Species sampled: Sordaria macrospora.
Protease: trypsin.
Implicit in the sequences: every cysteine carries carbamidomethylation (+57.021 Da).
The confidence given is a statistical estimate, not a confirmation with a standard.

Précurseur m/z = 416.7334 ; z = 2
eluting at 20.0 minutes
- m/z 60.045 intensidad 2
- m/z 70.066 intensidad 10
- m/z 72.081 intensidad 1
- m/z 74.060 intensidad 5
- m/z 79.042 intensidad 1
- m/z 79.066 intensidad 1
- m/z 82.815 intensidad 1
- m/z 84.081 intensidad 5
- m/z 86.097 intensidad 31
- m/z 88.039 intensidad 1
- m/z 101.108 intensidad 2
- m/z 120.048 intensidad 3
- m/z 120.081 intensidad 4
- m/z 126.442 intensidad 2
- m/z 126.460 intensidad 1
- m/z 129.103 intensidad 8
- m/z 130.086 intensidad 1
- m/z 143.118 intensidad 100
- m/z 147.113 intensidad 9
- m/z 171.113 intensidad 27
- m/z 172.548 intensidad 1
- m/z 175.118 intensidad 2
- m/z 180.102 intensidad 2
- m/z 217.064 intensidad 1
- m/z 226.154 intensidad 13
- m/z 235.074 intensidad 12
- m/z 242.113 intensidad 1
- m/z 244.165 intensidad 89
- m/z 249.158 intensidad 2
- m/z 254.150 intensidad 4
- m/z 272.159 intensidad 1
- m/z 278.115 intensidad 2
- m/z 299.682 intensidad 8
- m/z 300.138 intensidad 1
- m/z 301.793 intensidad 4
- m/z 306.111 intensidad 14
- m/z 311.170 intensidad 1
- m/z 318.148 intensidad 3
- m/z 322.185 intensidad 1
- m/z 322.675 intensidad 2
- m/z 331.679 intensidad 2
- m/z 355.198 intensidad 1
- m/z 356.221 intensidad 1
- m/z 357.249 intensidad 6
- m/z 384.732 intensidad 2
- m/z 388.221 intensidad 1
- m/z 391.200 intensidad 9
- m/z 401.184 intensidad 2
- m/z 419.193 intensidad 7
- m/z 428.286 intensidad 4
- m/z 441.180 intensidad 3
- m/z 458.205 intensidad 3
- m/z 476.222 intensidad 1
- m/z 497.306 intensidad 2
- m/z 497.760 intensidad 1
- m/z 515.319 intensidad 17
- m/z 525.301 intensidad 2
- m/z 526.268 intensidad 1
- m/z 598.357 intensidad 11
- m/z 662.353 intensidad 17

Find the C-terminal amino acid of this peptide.
K = lysine.

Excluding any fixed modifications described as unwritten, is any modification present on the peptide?
Yes, the peptide bears oxidation on M3.

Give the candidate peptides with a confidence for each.
1. GLM(ox)SAIPK (confidence 99%)

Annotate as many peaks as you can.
{"60.05": "immonium S", "70.07": "immonium P", "84.08": "immonium K-NH3", "86.10": "immonium L/I", "101.11": "immonium K", "129.10": "y1-H2O", "130.09": "y1-NH3", "143.12": "a2", "147.11": "y1", "171.11": "b2", "217.06": "int(M(ox)S-H2O)", "226.15": "y2-H2O", "235.07": "int(M(ox)S)", "244.17": "y2", "249.16": "y5-H2O^2", "254.15": "b3-CH4SO", "272.16": "int(SAI)", "299.68": "y6-CH4SO^2", "300.14": "b3-H2O", "306.11": "int(M(ox)SA)", "318.15": "b3", "322.68": "y6-H2O^2", "331.68": "y6^2", "356.22": "y7-CH4SO^2", "357.25": "y3", "384.73": "precursor-CH4SO^2", "388.22": "y7^2", "419.19": "int(LM(ox)SA)", "428.29": "y4", "458.21": "b5-H2O", "497.31": "y5-H2O", "515.32": "y5", "525.30": "b6-CH4SO", "598.36": "y6-CH4SO", "662.35": "y6"}

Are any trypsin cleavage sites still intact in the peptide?
No, none.

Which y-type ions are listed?
y1, y2, y3, y4, y5, y6 and y7.

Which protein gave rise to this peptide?
DUF1760-domain-containing protein (SMACR_06706, A0A8S8ZS71), residues 399 to 406.

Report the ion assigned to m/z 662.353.
m/z 662.353 = y6; the last 6 residues (MSAIPK), charge 1+.